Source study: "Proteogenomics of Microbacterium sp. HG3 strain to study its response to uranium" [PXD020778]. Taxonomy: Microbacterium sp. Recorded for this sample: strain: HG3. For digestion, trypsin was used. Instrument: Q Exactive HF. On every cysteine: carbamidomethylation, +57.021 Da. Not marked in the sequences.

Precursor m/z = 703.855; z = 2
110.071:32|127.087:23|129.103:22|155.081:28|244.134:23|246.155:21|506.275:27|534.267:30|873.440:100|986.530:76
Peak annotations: 110.071 is imm H | 127.087 is a2 | 155.081 is b2 | 246.155 is y2 | 534.267 is b5 | 873.440 is y8 | 986.530 is y9
Candidate sequences: {"GPEHLAEVQAEAR": "90%"}
Modified residues: none
Chemical formula: C59H95N19O21
Calculated monoisotopic mass: 1405.6950 Da
Neutral mass: 1405.695 Da